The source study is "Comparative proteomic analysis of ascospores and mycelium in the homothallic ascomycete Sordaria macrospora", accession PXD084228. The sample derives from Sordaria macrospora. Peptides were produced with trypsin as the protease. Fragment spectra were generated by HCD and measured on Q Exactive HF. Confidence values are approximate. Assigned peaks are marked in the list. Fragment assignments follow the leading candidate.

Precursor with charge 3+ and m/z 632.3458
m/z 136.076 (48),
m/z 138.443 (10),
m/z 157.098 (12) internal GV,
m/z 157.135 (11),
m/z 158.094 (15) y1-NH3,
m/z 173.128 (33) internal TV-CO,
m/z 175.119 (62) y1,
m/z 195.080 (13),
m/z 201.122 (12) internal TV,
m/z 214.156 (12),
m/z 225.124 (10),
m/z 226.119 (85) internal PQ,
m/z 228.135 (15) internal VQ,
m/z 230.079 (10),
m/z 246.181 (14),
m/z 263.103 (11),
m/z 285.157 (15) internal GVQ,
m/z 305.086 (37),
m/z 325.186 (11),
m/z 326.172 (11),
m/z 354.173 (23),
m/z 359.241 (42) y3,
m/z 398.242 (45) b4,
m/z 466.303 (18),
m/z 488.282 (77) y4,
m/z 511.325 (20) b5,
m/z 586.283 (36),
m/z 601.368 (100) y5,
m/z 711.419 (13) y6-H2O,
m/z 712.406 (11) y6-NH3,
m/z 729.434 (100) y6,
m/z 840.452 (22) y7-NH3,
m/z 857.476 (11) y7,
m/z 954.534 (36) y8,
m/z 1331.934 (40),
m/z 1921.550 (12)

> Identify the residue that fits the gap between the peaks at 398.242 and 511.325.
Gap of 113.083 observed, consistent with residue mass 113.084 for leucine or isoleucine (L/I).

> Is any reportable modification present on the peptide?
No modification to report.

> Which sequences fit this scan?
1) LGVQITVDDPQQLEAIR, probability 99%

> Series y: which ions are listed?
y1, y3, y4, y5, y6, y7 and y8.

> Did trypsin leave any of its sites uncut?
It has none.

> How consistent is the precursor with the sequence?
Taking 632.3459 as the calculated m/z, the error equals -0.2 ppm.